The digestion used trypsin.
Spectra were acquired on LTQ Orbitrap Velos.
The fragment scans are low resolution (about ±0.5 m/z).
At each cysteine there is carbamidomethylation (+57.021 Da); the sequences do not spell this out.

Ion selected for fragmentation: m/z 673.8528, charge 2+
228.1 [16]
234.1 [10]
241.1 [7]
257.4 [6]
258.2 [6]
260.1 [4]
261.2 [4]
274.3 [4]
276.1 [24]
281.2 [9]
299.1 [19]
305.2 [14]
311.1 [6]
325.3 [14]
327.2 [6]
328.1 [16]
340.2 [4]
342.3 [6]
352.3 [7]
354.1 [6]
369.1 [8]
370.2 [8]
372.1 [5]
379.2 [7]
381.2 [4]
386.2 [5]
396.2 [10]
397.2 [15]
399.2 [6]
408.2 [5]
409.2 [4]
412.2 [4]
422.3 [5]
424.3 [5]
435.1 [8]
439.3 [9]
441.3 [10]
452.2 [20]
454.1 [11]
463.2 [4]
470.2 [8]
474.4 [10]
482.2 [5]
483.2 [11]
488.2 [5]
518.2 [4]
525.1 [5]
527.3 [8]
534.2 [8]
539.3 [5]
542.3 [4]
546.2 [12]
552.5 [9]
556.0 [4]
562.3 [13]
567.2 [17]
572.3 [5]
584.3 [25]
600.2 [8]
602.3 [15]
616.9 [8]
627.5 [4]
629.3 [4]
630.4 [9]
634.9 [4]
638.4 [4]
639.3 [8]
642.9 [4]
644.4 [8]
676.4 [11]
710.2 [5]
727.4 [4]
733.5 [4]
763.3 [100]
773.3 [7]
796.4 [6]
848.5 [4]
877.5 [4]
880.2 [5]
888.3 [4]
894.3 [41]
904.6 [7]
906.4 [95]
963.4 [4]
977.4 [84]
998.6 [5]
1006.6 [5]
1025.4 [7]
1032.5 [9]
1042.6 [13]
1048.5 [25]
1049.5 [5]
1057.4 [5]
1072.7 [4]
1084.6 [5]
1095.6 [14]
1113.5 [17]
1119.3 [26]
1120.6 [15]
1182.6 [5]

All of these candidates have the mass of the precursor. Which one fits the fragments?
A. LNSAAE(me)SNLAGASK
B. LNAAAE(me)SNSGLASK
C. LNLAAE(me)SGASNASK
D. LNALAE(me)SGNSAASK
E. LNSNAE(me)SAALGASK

Answer: B, LNAAAE(me)SNSGLASK. How many b and y ions match? 11 for A, 19 for B, 10 for C, 13 for D and 12 for E.

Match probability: 0.90
Interpreted peaks: {"228.1": "b2", "234.1": "y2", "281.2": "b3-18", "299.1": "b3", "305.2": "y3", "370.2": "b4", "424.3": "b5-17", "441.3": "b5", "562.3": "y6", "567.2": "b6-17", "584.3": "b6", "676.4": "y7", "763.3": "y8", "888.3": "y9-18", "906.4": "y9", "977.4": "y10", "1025.4": "b11-17", "1042.6": "b11", "1048.5": "y11", "1049.5": "y11 13C", "1113.5": "b12", "1182.6": "b13-18"}